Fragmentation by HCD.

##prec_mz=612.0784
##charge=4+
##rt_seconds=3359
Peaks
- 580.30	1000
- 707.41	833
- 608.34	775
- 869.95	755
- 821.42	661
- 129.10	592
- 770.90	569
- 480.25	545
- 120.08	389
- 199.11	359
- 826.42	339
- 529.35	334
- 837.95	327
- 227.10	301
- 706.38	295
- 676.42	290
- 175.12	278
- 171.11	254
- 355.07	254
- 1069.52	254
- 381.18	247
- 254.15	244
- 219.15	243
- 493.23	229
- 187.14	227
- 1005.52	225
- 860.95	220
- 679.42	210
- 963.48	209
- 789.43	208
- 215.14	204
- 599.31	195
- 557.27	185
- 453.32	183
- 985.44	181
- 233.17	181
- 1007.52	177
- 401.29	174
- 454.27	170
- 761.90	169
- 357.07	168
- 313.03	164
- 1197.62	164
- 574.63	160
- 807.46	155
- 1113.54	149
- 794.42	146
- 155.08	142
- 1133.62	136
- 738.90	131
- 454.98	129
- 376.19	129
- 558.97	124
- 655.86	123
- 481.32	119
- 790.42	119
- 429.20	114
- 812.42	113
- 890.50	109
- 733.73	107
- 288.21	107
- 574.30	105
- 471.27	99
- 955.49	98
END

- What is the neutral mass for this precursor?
  With 1.00728 as the proton mass, (m/z − 1.00728) × 4 = 2444.284 Da.

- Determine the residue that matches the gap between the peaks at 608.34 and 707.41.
  For a gap of 99.07, the match is valine (V), with residue mass 99.07.

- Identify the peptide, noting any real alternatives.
  KVPEPGVPTETIKDM(+15.99)MFQLLR
Confidence in the match: 90%
Close rivals: KVPEPGVPTETIKDMM(+15.99)FQLLR - 5%

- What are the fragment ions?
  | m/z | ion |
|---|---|
| 580.30 | y(14)^3 |
| 707.41 | b(7) |
| 608.34 | b(6) |
| 869.95 | y(14)^2 |
| 821.42 | y(13)^2 |
| 770.90 | y(12)^2 |
| 480.25 | internal PEPGV |
| 120.08 | imm F |
| 199.11 | internal PT |
| 529.35 | y(4) |
| 837.95 | y(14)-CH4SO^2 |
| 227.10 | internal PE |
| 706.38 | y(11)^2 |
| 676.42 | y(5) |
| 175.12 | y(1) |
| 171.11 | internal PT-CO |
| 1069.52 | y(8) |
| 381.18 | internal PEPG |
| 254.15 | internal PGV |
| 187.14 | internal TI-CO |
| 1005.52 | y(8)-CH4SO |
| 860.95 | y(14)-H2O^2 |
| 679.42 | a(7) |
| 789.43 | y(13)-CH4SO^2 |
| 215.14 | internal TI |
| 599.31 | y(9)^2 |
| 401.29 | y(3) |
| 454.27 | b(4) |
| 761.90 | y(12)-H2O^2 |
| 1197.62 | y(9) |
| 807.46 | y(6) |
| 155.08 | internal PG |
| 1133.62 | y(9)-CH4SO |
| 738.90 | y(12)-CH4SO^2 |
| 655.86 | y(10)^2 |
| 429.20 | internal PTET |
| 812.42 | y(13)-H2O^2 |
| 890.50 | y(7)-CH4SO |
| 288.21 | y(2) |

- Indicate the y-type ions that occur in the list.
  y1, y2, y3, y4, y5, y6, y8, y9, y10, y11, y12, y13 and y14.